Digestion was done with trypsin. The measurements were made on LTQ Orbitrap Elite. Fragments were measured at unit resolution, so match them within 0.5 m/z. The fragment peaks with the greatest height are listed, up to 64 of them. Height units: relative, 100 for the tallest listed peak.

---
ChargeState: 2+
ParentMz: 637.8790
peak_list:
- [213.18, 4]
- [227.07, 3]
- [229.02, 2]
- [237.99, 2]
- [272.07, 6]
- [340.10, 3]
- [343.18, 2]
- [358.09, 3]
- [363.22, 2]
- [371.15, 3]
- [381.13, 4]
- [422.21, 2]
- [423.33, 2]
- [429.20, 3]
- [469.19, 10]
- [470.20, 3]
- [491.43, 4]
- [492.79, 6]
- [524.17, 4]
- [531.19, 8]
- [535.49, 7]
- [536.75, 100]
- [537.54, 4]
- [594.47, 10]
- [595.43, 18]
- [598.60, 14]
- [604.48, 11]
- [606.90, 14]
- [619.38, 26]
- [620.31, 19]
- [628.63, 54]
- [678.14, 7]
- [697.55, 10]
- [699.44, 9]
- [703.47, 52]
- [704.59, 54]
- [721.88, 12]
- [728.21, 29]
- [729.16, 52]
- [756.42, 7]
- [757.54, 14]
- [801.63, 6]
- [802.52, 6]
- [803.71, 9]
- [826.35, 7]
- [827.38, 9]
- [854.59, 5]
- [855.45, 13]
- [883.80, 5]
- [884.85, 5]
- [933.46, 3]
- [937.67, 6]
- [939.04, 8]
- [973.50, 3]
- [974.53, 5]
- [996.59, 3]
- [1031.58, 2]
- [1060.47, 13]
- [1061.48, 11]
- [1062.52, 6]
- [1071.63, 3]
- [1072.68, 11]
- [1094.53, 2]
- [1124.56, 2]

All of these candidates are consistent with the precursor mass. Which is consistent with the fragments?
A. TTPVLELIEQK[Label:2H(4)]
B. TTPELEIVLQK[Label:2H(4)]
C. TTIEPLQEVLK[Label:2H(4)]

The peptide is TTPELEIVLQK[Label:2H(4)] (B). In terms of matched b and y ions, the counts are 4 for A, 9 for B and 6 for C.

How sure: high, 95%
Marked peaks: a3 at 272.07, b4 at 429.20, y4 at 491.43, b5-H2O at 524.17, y9²⁺ at 536.75, y5 at 604.48, prec-H2O²⁺ at 628.63, a7 at 756.42, a8 at 855.45, b9 at 996.59, y9 at 1072.68, b10 at 1124.56